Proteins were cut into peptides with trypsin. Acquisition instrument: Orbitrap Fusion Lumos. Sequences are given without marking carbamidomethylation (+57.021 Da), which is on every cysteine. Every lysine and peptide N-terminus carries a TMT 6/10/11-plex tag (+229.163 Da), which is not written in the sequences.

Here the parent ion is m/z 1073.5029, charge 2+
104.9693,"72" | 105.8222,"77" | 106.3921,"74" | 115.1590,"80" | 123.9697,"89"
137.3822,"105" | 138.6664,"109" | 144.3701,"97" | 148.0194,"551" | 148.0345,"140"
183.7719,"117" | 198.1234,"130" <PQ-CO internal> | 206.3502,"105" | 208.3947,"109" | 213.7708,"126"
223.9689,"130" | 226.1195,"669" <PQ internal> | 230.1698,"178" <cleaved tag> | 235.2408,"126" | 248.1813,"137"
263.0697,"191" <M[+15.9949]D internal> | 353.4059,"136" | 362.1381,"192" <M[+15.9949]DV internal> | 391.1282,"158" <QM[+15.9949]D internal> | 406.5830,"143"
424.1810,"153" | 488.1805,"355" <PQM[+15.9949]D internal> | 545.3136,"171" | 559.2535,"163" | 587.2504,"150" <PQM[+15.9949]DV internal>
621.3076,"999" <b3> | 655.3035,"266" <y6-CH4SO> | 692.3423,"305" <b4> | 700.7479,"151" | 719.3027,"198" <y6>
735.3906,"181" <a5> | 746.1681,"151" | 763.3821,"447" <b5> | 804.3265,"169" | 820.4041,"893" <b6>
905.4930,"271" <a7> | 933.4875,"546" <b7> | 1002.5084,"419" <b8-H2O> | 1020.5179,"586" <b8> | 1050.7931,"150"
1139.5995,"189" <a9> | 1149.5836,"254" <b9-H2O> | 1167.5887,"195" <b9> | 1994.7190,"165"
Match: EFDAAGISFPYPQM[+15.9949]DVN
Probability: 75%
Lower-ranked matches: EFDAAGISFPYP[+15.9949]QMDVN (prob. 20%)
Observed mass: 2144.991 Da